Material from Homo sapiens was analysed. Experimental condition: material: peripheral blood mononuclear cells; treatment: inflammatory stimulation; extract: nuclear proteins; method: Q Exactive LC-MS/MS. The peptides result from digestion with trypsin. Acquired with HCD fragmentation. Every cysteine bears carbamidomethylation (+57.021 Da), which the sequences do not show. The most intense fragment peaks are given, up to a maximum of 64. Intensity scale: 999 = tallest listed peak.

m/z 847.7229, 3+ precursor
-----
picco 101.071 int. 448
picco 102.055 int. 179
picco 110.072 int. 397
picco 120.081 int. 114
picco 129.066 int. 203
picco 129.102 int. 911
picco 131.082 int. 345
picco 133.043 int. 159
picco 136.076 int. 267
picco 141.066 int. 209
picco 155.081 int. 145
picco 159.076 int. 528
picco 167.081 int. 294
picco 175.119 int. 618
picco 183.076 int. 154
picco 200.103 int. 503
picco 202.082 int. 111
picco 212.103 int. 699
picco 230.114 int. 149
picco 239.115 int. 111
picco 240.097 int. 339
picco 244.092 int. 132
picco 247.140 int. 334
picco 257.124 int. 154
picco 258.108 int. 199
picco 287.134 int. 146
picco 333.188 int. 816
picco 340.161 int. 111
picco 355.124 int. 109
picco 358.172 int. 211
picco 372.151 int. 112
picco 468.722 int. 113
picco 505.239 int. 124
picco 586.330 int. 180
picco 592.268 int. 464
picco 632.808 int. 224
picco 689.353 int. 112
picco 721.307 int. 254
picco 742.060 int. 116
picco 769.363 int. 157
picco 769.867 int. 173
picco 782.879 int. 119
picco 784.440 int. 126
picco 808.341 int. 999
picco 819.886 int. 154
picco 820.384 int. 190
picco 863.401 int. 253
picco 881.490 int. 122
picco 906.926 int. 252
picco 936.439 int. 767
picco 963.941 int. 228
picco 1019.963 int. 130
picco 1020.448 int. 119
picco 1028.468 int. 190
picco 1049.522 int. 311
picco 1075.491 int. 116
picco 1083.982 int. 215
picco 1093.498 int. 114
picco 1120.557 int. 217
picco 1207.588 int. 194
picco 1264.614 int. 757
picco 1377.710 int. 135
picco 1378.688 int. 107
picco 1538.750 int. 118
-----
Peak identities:
* 175.12 = y1
* 333.19 = y3
* 505.24 = y5
* 592.27 = y6
* 721.31 = y7
* 808.34 = y8
* 936.44 = y9
* 468.72 = y9++
* 1049.52 = y10
* 1120.56 = y11
* 1207.59 = y12
* 1264.61 = y13
* 632.81 = y13++
* 1377.71 = y14
* 689.35 = y14++
* 769.36 = y15++
* 819.89 = y16++
* 863.40 = y17++
* 906.93 = y18++
* 963.94 = y19++
* 1028.47 = y20++
* 159.08 = b2
* 230.11 = b3
* 358.17 = b4
* 1019.96 = y20-NH3++
* 1083.98 = y21-NH3++
* 141.07 = b2-H2O
* 212.10 = b3-H2O
* 340.16 = b4-H2O
* 131.08 = a2
* 200.10 = int(AQ)
* 202.08 = int(NS)
* 240.10 = int(QE-H2O)
* 244.09 = int(EN)
* 257.12 = int(QQ)
* 258.11 = int(QE)
* 287.13 = int(SAQ)
* 372.15 = int(QEN)
* 101.07 = imm(Q)
* 102.06 = imm(E)
* 133.04 = imm(C(cam))
* 769.87 = y15++ iso1
* 820.38 = y16++ iso1
Top hit: ASAQQENSSTCIGSAIKSESGN[Deamidated]SAR
Estimated confidence: near certain
Mods: deamidation on N22
Cleavages seen: 21 of 24
Protein match: CDKN2A-interacting protein (CDKN2AIP, Q9NXV6)
Observed mass: 2540.147 Da